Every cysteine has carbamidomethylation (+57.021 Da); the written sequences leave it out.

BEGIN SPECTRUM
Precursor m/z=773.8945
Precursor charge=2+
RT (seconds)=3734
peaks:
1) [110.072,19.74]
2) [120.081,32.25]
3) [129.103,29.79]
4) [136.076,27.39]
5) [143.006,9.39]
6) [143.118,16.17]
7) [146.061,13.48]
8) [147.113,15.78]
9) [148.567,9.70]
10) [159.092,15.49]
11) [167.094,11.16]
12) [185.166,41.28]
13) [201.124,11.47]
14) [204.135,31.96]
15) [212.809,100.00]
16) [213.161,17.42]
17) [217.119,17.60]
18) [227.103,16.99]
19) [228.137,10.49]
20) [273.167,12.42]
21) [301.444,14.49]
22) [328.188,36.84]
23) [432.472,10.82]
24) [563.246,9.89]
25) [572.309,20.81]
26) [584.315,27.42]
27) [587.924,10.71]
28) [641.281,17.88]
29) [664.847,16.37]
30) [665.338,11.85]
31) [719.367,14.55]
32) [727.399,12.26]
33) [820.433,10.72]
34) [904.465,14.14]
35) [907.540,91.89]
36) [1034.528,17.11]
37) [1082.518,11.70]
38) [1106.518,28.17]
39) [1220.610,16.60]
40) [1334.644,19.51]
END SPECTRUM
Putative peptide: VLDLSDNAFGPDGVK [confident, 99%]
Formula: C68H107N17O24 | Calculated mass: 1545.7675 Da | Precursor mass error: +4.5 ppm | Matched intensity: 31% | Cleavages seen: 7 of 14 | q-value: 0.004 | Protein: Ran GTPase-activating protein 1 (rangap1a, Q08BV5) | Observed mass: 1545.774 Da | Stretches of unproven order: V1-L2, S5-D6, N7-A8, G10-V14
Peak annotations:
* 185.166 = a2
* 328.188 = b3
* 120.081 = imm(F)
* 129.103 = y1-H2O
* 1106.518 = y11
* 572.309 = y6
* 1334.644 = y13
* 213.161 = b2
* 147.113 = y1
* 719.367 = y7
* 904.465 = y9

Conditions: The analysed material came from Danio rerio. Sample details: material: gastrointestinal tract. The protease here was trypsin. Spectra were recorded on Q Exactive HF using HCD fragmentation.